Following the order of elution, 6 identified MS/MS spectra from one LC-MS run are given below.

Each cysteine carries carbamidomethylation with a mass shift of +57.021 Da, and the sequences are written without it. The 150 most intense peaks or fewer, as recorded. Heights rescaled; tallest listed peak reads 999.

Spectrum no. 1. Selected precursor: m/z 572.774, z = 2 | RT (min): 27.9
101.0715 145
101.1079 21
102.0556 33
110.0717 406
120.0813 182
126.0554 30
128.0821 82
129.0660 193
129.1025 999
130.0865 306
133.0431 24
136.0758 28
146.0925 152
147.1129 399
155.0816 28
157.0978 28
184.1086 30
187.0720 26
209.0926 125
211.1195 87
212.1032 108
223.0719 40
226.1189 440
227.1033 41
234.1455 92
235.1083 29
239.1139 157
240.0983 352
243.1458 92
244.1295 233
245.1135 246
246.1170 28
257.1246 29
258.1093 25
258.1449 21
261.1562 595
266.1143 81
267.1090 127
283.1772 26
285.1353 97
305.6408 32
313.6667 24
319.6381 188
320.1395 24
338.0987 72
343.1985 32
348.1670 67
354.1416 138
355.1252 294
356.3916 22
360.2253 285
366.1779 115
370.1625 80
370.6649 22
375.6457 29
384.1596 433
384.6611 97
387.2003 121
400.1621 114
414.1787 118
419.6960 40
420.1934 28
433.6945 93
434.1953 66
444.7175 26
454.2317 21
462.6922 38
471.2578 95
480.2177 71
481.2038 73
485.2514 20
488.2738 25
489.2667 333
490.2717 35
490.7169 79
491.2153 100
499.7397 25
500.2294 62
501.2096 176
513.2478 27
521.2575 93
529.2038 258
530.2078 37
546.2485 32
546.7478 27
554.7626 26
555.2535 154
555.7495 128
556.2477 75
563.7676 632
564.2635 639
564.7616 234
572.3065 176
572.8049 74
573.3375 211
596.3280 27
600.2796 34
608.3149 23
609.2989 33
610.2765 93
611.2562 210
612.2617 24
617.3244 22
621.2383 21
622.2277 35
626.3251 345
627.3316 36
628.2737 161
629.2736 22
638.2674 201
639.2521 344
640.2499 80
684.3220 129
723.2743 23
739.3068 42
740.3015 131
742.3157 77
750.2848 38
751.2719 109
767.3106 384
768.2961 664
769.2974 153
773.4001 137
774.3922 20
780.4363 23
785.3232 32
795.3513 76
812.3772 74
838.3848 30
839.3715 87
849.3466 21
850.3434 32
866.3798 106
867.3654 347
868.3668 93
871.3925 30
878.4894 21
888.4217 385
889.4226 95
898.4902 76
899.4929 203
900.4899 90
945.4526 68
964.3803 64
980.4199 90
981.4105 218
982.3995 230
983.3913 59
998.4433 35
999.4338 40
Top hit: QQDFHEVNK (secure)
Mods: none; Explained intensity: 68%; Bonds covered: 7 of 8; From protein: Sciellin (SCEL, O95171); Protein positions: 27-35; Residues the ladder does not order: none
Annotated peaks: 101.0715 is a1 | 101.1079 is Imm-K | 102.0556 is Imm-E | 110.0717 is Imm-H | 120.0813 is Imm-F | 129.1025 is y1-H2O | 130.0865 is y1-NH3 | 147.1129 is y1 | 239.1139 is b2-H2O | 240.0983 is b2-NH3 | 243.1458 is y2-H2O | 244.1295 is y2-NH3 | 257.1246 is b2 | 261.1562 is y2 | 267.1090 is internal HE | 285.1353 is internal FH | 313.6667 is y5++ | 319.6381 is b5-H2O++ | 320.1395 is b5-H2O++ iso1 | 343.1985 is y3-NH3 | 348.1670 is internal HEV-H2O | 354.1416 is b3-H2O | 355.1252 is b3-NH3 | 360.2253 is y3 | 366.1779 is internal HEV | 384.1596 is b6-H2O++ | 384.6611 is b6-H2O++ iso1 | 387.2003 is y6++ | 400.1621 is internal DFH | 414.1787 is internal FHE | 433.6945 is b7-H2O++ | 434.1953 is b7-H2O++ iso1 | 444.7175 is y7++ | 471.2578 is y4-H2O | 480.2177 is internal HEVN | 489.2667 is y4 | 490.2717 is y4 iso1 | 490.7169 is b8-H2O++ | 499.7397 is y8-H2O++ | 500.2294 is y8-NH3++ | 501.2096 is b4-H2O | 513.2478 is internal FHEV | 529.2038 is internal DFHE | 530.2078 is internal DFHE iso1 | 563.7676 is p-H2O++ | 564.2635 is p-NH3++ | 564.7616 is p-NH3++ iso1 | 608.3149 is y5-H2O | 609.2989 is y5-NH3 | 626.3251 is y5 | 627.3316 is y5 iso1 | 638.2674 is b5-H2O | 639.2521 is b5-NH3 | 640.2499 is b5-NH3 iso1 | 767.3106 is b6-H2O | 768.2961 is b6-NH3 | 769.2974 is b6-NH3 iso1 | 773.4001 is y6 | 785.3232 is b6 | 866.3798 is b7-H2O | 867.3654 is b7-NH3 | 868.3668 is b7-NH3 iso1 | 871.3925 is y7-NH3 | 888.4217 is y7 | 889.4226 is y7 iso1 | 980.4199 is b8-H2O | 981.4105 is b8-NH3 | 998.4433 is b8

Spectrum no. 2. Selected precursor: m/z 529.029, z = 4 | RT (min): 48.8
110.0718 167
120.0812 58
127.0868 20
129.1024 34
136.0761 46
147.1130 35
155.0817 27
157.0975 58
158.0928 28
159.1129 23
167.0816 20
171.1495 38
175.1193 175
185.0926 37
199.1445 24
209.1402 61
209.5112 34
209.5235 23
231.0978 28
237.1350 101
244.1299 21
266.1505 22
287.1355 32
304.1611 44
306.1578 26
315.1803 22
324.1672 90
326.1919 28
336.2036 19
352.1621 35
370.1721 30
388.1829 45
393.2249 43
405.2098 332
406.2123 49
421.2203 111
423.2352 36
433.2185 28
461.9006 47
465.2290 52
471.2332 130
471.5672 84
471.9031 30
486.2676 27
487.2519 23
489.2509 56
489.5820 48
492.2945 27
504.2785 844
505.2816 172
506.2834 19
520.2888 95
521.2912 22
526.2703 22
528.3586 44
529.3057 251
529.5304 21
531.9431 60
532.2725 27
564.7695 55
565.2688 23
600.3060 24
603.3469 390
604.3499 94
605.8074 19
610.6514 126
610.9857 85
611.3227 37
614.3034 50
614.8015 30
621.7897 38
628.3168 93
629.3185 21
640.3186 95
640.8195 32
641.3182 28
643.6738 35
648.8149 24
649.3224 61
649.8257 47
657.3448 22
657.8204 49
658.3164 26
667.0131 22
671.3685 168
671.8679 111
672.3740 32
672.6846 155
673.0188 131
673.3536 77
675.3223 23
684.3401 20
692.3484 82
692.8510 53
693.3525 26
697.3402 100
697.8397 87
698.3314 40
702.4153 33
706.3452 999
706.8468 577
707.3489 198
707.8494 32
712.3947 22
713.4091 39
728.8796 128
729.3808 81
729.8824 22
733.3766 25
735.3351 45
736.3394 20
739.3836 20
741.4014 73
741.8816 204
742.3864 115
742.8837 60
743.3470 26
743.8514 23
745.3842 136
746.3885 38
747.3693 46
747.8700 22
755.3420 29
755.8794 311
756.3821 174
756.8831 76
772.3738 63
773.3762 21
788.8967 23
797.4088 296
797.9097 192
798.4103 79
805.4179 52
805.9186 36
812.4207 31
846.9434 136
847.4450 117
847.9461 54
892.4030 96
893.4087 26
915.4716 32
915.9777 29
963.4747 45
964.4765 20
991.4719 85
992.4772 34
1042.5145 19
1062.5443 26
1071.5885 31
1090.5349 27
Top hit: PSVHVHDNRPASNVVVTER (secure)
Mods: none; Explained intensity: 76%; Bonds covered: 16 of 18; From protein: Desmoglein-1 (DSG1, Q02413); Protein positions: 849-867; Residues the ladder does not order: N8-R9, P10-A11
Annotated peaks: 110.0718 is Imm-H | 157.0975 is a2 | 158.0928 is y1-NH3 | 167.0816 is b2-H2O | 171.1495 is internal VV-CO | 175.1193 is y1 | 185.0926 is b2 | 199.1445 is internal VV | 209.1402 is internal VH-CO | 231.0978 is internal TE | 237.1350 is internal VH | 244.1299 is y4-NH3++ | 266.1505 is b3-H2O | 287.1355 is y2-NH3 | 304.1611 is y2 | 306.1578 is internal SVH-H2O | 324.1672 is internal SVH | 336.2036 is internal VHV | 352.1621 is internal VHD | 370.1721 is internal PASN | 388.1829 is y3-NH3 | 393.2249 is a4 | 405.2098 is y3 | 406.2123 is y3 iso1 | 421.2203 is b4 | 423.2352 is internal SVHV | 433.2185 is b12+++ | 471.2332 is b13+++ | 471.5672 is b13+++ iso1 | 471.9031 is b13+++ iso2 | 486.2676 is y4-H2O | 487.2519 is y4-NH3 | 492.2945 is a5 | 504.2785 is y4 | 505.2816 is y4 iso1 | 506.2834 is y4 iso2 | 520.2888 is b5 | 521.2912 is b5 iso1 | 531.9431 is y14+++ | 532.2725 is y14+++ iso1 | 603.3469 is y5 | 604.3499 is y5 iso1 | 605.8074 is b11++ | 610.6514 is y16+++ | 610.9857 is y16+++ iso1 | 611.3227 is y16+++ iso2 | 640.3186 is b12-H2O++ | 640.8195 is b12-H2O++ iso1 | 641.3182 is b12-H2O++ iso2 | 643.6738 is y17+++ | 649.3224 is b12++ | 649.8257 is b12++ iso1 | 657.3448 is b6 | 671.3685 is y12++ | 671.8679 is y12++ iso1 | 672.3740 is y12++ iso2 | 672.6846 is y18+++ | 673.0188 is y18+++ iso1 | 673.3536 is y18+++ iso2 | 697.3402 is b13-H2O++ | 697.8397 is b13-H2O++ iso1 | 702.4153 is y6 | 706.3452 is b13++ | 706.8468 is b13++ iso1 | 707.3489 is b13++ iso2 | 707.8494 is b13++ iso3 | 728.8796 is y13++ | 729.3808 is y13++ iso1 | 729.8824 is y13++ iso2 | 747.3693 is b14-NH3++ | 747.8700 is b14-NH3++ iso1 | 755.8794 is b14++ | 756.3821 is b14++ iso1 | 756.8831 is b14++ iso2 | 772.3738 is b7 | 773.3762 is b7 iso1 | 788.8967 is y14-NH3++ | 797.4088 is y14++ | 797.9097 is y14++ iso1 | 798.4103 is y14++ iso2 | 805.4179 is b15++ | 805.9186 is b15++ iso1 | 846.9434 is y15++ | 847.4450 is y15++ iso1 | 847.9461 is y15++ iso2 | 915.4716 is y16++ | 915.9777 is y16++ iso1 | 1042.5145 is b9 | 1071.5885 is y10

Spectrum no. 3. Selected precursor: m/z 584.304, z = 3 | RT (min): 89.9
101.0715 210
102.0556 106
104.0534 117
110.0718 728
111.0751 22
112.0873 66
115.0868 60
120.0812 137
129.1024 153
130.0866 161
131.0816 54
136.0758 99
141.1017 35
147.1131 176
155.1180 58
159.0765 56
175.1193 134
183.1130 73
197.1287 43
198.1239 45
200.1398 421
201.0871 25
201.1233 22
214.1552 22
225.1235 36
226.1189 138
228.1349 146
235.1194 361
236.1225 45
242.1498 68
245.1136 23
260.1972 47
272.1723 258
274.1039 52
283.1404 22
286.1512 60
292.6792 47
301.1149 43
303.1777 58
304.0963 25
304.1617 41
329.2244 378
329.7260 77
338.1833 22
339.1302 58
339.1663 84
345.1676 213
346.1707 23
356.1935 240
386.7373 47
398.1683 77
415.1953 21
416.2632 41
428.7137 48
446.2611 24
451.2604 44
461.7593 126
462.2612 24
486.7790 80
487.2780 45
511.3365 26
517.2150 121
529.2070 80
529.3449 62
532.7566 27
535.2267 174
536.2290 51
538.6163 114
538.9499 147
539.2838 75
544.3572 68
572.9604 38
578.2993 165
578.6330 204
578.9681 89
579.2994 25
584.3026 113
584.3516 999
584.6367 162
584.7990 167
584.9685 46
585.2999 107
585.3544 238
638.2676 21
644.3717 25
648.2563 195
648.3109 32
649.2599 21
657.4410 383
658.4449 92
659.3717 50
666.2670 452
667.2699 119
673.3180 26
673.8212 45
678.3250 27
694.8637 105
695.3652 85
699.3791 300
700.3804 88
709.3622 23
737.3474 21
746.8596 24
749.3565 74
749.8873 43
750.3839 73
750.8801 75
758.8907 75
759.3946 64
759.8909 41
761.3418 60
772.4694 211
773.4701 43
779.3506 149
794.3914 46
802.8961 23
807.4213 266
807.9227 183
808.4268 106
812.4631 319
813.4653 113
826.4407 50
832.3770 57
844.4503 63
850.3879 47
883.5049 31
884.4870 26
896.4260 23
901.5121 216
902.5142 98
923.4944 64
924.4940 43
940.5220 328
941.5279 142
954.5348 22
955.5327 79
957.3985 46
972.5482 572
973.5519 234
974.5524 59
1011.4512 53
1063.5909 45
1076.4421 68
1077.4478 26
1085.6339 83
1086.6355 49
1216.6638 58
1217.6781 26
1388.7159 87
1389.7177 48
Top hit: HPQGDMIAEDIRQLK (secure)
Mods: none; Explained intensity: 61%; Bonds covered: 12 of 14; From protein: Periplakin (PPL, O60437); Protein positions: 97-111; Residues the ladder does not order: G4-D5, R12-Q13
Annotated peaks: 101.0715 is Imm-Q | 102.0556 is Imm-E | 104.0534 is Imm-M | 110.0718 is Imm-H | 111.0751 is Imm-H iso1 | 112.0873 is Imm-R-NH3 | 129.1024 is y1-H2O | 130.0866 is y1-NH3 | 147.1131 is y1 | 198.1239 is internal PQ-CO | 201.0871 is internal AE | 214.1552 is internal QL-CO | 226.1189 is internal PQ | 235.1194 is b2 | 236.1225 is b2 iso1 | 242.1498 is internal QL | 260.1972 is y2 | 283.1404 is internal PQG | 301.1149 is internal QGD | 304.0963 is internal GDM | 329.2244 is y5++ | 329.7260 is y5++ iso1 | 345.1676 is b3-H2O | 346.1707 is b3-H2O iso1 | 386.7373 is y6++ | 398.1683 is internal PQGD | 451.2604 is y7++ | 486.7790 is y8++ | 487.2780 is y8++ iso1 | 511.3365 is internal IRQL | 517.2150 is b5-H2O | 529.2070 is internal PQGDM | 535.2267 is b5 | 536.2290 is b5 iso1 | 538.6163 is y14+++ | 538.9499 is y14+++ iso1 | 539.2838 is y14+++ iso2 | 544.3572 is y4 | 578.2993 is p-H2O+++ | 578.6330 is p-NH3+++ | 578.9681 is p-NH3+++ iso1 | 579.2994 is p-NH3+++ iso2 | 584.3026 is p+++ | 584.6367 is p+++ iso1 | 584.9685 is p+++ iso2 | 638.2676 is a6 | 648.2563 is b6-H2O | 649.2599 is b6-H2O iso1 | 657.4410 is y5 | 658.4449 is y5 iso1 | 666.2670 is b6 | 667.2699 is b6 iso1 | 673.3180 is b12-H2O++ | 694.8637 is y12++ | 695.3652 is y12++ iso1 | 737.3474 is b13-H2O++ | 749.8873 is y13-H2O++ | 750.3839 is y13-NH3++ | 750.8801 is y13-NH3++ iso1 | 758.8907 is y13++ | 759.3946 is y13++ iso1 | 759.8909 is y13++ iso2 | 761.3418 is b7-H2O | 772.4694 is y6 | 773.4701 is y6 iso1 | 779.3506 is b7 | 794.3914 is b14-NH3++ | 802.8961 is b14++ | 807.4213 is y14++ | 807.9227 is y14++ iso1 | 808.4268 is y14++ iso2 | 832.3770 is b8-H2O | 850.3879 is b8 | 883.5049 is y7-H2O | 884.4870 is y7-NH3 | 901.5121 is y7 | 902.5142 is y7 iso1 | 954.5348 is y8-H2O | 972.5482 is y8 | 973.5519 is y8 iso1 | 974.5524 is y8 iso2 | 1076.4421 is b10-H2O | 1077.4478 is b10-H2O iso1 | 1085.6339 is y9 | 1086.6355 is y9 iso1 | 1216.6638 is y10 | 1388.7159 is y12 | 1389.7177 is y12 iso1

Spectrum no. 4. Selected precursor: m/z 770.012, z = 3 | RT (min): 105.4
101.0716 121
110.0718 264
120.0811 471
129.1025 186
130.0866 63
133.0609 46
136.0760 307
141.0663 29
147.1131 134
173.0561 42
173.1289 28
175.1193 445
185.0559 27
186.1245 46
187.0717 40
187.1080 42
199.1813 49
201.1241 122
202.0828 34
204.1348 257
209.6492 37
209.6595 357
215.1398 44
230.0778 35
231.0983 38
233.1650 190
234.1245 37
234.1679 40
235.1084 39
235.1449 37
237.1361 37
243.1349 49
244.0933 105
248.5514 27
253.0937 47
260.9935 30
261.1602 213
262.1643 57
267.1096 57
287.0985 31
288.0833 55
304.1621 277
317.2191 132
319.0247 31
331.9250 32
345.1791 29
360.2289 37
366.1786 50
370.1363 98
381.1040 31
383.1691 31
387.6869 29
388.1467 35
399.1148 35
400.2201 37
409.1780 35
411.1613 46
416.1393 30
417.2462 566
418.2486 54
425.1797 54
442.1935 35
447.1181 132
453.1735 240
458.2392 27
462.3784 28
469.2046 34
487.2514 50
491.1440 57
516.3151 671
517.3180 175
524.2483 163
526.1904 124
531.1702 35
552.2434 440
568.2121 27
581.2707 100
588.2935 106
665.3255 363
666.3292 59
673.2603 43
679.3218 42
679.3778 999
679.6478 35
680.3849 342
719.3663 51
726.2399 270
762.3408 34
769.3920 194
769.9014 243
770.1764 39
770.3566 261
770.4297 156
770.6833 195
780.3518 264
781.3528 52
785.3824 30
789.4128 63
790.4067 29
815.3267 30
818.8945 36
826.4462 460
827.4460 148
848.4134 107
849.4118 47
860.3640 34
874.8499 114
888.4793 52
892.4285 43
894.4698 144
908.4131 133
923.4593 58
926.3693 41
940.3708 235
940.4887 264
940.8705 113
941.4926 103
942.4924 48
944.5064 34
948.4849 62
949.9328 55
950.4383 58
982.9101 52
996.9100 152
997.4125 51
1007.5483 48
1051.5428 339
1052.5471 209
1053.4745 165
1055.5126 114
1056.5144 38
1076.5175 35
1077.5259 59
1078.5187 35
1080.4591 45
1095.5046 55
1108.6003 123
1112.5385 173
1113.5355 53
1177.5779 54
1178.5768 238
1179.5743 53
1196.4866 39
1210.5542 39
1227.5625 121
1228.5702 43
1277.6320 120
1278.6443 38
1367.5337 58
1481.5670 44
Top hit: ADEHVIDQGDDGDNFYVIER as its M+1 isotope (probable)
Mods: none; Explained intensity: 52%; Bonds covered: 16 of 19; From protein: cAMP-dependent protein kinase type II-alpha regulatory subunit (PRKAR2A, P13861); Protein positions: 162-181; Residues the ladder does not order: A1-D2, E3-H4, G9-D10
Annotated peaks: 101.0716 is Imm-Q | 110.0718 is Imm-H | 120.0811 is Imm-F | 136.0760 is Imm-Y | 173.0561 is internal GD | 175.1193 is y1 | 187.0717 is b2 | 202.0828 is internal DN-CO | 215.1398 is internal IE-CO | 230.0778 is internal DN | 237.1361 is internal HV | 243.1349 is internal IE | 244.0933 is internal DQ | 267.1096 is internal EH | 287.0985 is internal GDN | 288.0833 is internal GDD | 304.1621 is y2 | 366.1786 is internal EHV | 400.2201 is y3-NH3 | 416.1393 is internal DQGD | 417.2462 is y3 | 418.2486 is y3 iso1 | 425.1797 is a4 | 453.1735 is b4 | 516.3151 is y4 | 517.3180 is y4 iso1 | 524.2483 is a5 | 552.2434 is b5 | 665.3255 is b6 | 666.3292 is b6 iso1 | 679.3778 is y5 | 680.3849 is y5 iso1 | 762.3408 is b7-H2O | 780.3518 is b7 | 781.3528 is b7 iso1 | 826.4462 is y6 | 827.4460 is y6 iso1 | 908.4131 is b8 | 923.4593 is y7-NH3 | 940.4887 is y7 | 941.4926 is y7 iso1 | 942.4924 is y7 iso2 | 1055.5126 is y8 | 1056.5144 is y8 iso1 | 1080.4591 is b10 | 1095.5046 is y9-NH3 | 1112.5385 is y9 | 1113.5355 is y9 iso1 | 1227.5625 is y10 | 1228.5702 is y10 iso1 | 1367.5337 is b13 | 1481.5670 is b14

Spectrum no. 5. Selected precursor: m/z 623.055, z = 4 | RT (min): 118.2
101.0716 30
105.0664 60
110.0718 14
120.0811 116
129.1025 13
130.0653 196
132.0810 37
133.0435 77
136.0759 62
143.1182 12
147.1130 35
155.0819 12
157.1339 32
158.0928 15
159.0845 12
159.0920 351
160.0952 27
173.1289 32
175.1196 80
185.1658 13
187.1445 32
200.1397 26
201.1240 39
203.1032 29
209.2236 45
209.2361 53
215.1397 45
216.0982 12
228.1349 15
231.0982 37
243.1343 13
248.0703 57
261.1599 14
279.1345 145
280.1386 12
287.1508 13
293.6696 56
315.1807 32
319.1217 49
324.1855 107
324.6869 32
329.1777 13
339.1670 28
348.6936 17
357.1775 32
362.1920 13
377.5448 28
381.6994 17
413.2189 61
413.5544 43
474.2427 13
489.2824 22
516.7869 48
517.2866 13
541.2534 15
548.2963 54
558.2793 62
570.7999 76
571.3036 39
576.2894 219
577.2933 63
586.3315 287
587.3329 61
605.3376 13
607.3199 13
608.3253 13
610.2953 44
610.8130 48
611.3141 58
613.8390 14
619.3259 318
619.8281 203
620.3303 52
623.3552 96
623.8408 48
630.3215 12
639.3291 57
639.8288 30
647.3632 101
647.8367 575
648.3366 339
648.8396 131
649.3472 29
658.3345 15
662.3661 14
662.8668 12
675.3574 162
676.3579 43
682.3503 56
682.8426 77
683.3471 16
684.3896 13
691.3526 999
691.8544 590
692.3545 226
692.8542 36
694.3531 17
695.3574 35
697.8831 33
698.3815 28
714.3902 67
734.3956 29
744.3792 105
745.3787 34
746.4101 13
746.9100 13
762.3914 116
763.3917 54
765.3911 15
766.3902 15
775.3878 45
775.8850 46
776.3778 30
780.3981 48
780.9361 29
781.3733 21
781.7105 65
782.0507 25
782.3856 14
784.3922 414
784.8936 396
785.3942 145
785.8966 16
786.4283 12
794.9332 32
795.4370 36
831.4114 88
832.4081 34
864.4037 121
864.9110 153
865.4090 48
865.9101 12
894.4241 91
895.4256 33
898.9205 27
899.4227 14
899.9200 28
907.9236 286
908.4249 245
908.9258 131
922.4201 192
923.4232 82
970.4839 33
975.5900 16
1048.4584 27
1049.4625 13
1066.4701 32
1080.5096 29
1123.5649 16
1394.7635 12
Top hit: FRANSVSCWSGPGFRGLGSFGSR (secure)
Mods: only the fixed ones; Explained intensity: 75%; Bonds covered: 13 of 22; From protein: Keratin, type II cuticular Hb4 (KRT84, Q9NSB2); Protein positions: 31-53; Residues the ladder does not order: R2-S5, G13-R15, G18-S22
Annotated peaks: 120.0811 is Imm-F | 133.0435 is Imm-C(cam) | 155.0819 is internal GP | 158.0928 is y1-NH3 | 159.0920 is Imm-W | 160.0952 is Imm-W iso1 | 175.1196 is y1 | 228.1349 is internal GLG | 248.0703 is internal SC | 287.1508 is b2-NH3 | 329.1777 is b6-H2O++ | 362.1920 is y7++ | 381.6994 is b7++ | 413.2189 is y12+++ | 413.5544 is y12+++ iso1 | 548.2963 is a5 | 558.2793 is b5-H2O | 570.7999 is y11++ | 571.3036 is y11++ iso1 | 576.2894 is b5 | 577.2933 is b5 iso1 | 610.2953 is y6 | 610.8130 is y12-NH3++ | 611.3141 is y12-NH3++ iso1 | 619.3259 is y12++ | 619.8281 is y12++ iso1 | 620.3303 is y12++ iso2 | 639.3291 is y13-NH3++ | 639.8288 is y13-NH3++ iso1 | 647.3632 is a6 | 647.8367 is y13++ | 648.3366 is y13++ iso1 | 648.8396 is y13++ iso2 | 649.3472 is y13++ iso3 | 658.3345 is b6-NH3 | 675.3574 is b6 | 676.3579 is b6 iso1 | 682.3503 is y14-H2O++ | 682.8426 is y14-NH3++ | 683.3471 is y14-NH3++ iso1 | 691.3526 is y14++ | 691.8544 is y14++ iso1 | 692.3545 is y14++ iso2 | 692.8542 is y14++ iso3 | 734.3956 is a7 | 744.3792 is b7-H2O | 745.3787 is b7-H2O iso1 | 762.3914 is b7 | 763.3917 is b7 iso1 | 775.3878 is y15-H2O++ | 775.8850 is y15-H2O++ iso1 | 780.3981 is y8 | 781.3733 is y22+++ | 784.3922 is y15++ | 784.8936 is y15++ iso1 | 785.3942 is y15++ iso2 | 785.8966 is y15++ iso3 | 864.4037 is y16++ | 864.9110 is y16++ iso1 | 865.4090 is y16++ iso2 | 865.9101 is y16++ iso3 | 894.4241 is a8 | 895.4256 is a8 iso1 | 898.9205 is y17-H2O++ | 899.4227 is y17-H2O++ iso1 | 899.9200 is y17-H2O++ iso2 | 907.9236 is y17++ | 908.4249 is y17++ iso1 | 908.9258 is y17++ iso2 | 922.4201 is b8 | 923.4232 is b8 iso1 | 1123.5649 is y11-NH3

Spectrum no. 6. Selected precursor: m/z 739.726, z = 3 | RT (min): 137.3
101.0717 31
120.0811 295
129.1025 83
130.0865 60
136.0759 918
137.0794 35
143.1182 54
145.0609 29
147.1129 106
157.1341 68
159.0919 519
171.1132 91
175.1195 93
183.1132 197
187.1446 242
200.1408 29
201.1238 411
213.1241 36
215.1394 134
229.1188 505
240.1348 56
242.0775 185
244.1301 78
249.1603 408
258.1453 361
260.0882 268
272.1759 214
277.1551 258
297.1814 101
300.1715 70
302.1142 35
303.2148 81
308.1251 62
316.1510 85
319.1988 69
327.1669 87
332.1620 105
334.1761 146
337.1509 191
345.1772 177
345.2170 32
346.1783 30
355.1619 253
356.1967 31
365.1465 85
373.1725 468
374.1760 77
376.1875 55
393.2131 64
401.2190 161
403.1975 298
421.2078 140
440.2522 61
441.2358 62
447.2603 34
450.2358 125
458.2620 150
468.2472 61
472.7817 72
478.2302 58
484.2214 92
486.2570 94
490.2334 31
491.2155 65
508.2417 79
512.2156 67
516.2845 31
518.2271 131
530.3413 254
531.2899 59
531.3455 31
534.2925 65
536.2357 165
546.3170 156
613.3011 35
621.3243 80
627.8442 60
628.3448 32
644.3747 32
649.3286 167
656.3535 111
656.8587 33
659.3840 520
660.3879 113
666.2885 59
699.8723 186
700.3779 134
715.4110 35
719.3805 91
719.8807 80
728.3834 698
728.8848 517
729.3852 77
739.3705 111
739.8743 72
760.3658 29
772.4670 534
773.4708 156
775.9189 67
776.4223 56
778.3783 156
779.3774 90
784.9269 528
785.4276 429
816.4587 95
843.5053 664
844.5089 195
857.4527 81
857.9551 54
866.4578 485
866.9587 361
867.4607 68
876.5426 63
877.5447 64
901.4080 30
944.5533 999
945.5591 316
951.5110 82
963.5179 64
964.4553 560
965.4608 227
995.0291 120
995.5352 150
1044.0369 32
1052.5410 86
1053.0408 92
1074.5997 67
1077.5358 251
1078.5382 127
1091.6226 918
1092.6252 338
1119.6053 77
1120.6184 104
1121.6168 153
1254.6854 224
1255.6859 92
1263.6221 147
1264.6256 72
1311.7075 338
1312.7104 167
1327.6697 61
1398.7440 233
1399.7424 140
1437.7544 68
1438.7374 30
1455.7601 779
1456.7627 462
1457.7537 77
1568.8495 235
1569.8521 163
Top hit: IDSGLYLGSGYFTAIQ(+0.98)NLRK (secure)
Mods: deamidation on Q16; Explained intensity: 73%; Bonds covered: 18 of 19; From protein: Lactotransferrin (LTF, P02788); Protein positions: 333-352; Residues the ladder does not order: N17-L18
Annotated peaks: 120.0811 is Imm-F | 129.1025 is y1-H2O | 130.0865 is y1-NH3 | 136.0759 is Imm-Y | 137.0794 is Imm-Y iso1 | 143.1182 is internal GL-CO | 145.0609 is internal SG | 147.1129 is y1 | 171.1132 is internal GL | 200.1408 is y3-NH3++ | 201.1238 is a2 | 229.1188 is b2 | 240.1348 is internal SGL-H2O | 242.0775 is internal DSG-H2O | 249.1603 is internal LY-CO | 258.1453 is internal SGL | 260.0882 is internal DSG | 277.1551 is internal LY | 303.2148 is y2 | 308.1251 is internal SGY | 316.1510 is b3 | 334.1761 is internal GLY | 345.1772 is a4 | 346.1783 is a4 iso1 | 355.1619 is b4-H2O | 365.1465 is internal GSGY | 373.1725 is b4 | 374.1760 is b4 iso1 | 421.2078 is internal SGLY | 447.2603 is internal GLYL | 458.2620 is a5 | 468.2472 is b5-H2O | 472.7817 is y8++ | 486.2570 is b5 | 530.3413 is y4 | 531.3455 is y4 iso1 | 546.3170 is y9++ | 627.8442 is y10++ | 628.3448 is y10++ iso1 | 656.3535 is y11++ | 656.8587 is y11++ iso1 | 659.3840 is y5 | 660.3879 is y5 iso1 | 699.8723 is y12++ | 700.3779 is y12++ iso1 | 719.3805 is y13-H2O++ | 719.8807 is y13-H2O++ iso1 | 728.3834 is y13++ | 728.8848 is y13++ iso1 | 729.3852 is y13++ iso2 | 772.4670 is y6 | 773.4708 is y6 iso1 | 775.9189 is y14-H2O++ | 776.4223 is y14-H2O++ iso1 | 784.9269 is y14++ | 785.4276 is y14++ iso1 | 843.5053 is y7 | 844.5089 is y7 iso1 | 857.4527 is y15-H2O++ | 857.9551 is y15-H2O++ iso1 | 866.4578 is y15++ | 866.9587 is y15++ iso1 | 867.4607 is y15++ iso2 | 944.5533 is y8 | 945.5591 is y8 iso1 | 951.5110 is y17++ | 995.0291 is y18++ | 995.5352 is y18++ iso1 | 1044.0369 is y19-NH3++ | 1052.5410 is y19++ | 1053.0408 is y19++ iso1 | 1074.5997 is y9-NH3 | 1091.6226 is y9 | 1092.6252 is y9 iso1 | 1254.6854 is y10 | 1255.6859 is y10 iso1 | 1311.7075 is y11 | 1312.7104 is y11 iso1 | 1398.7440 is y12 | 1399.7424 is y12 iso1 | 1437.7544 is y13-H2O | 1438.7374 is y13-NH3 | 1455.7601 is y13 | 1456.7627 is y13 iso1 | 1457.7537 is y13 iso2 | 1568.8495 is y14 | 1569.8521 is y14 iso1

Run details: Sample species: Homo sapiens. Recorded for this sample: material: stimulated saliva; extract: LysC and trypsin digest; method: nano-LC C18 reversed phase, Q Exactive HF, top12 DDA HCD. The protein sample was treated with trypsin for digestion. Tandem mass spectra were obtained by HCD.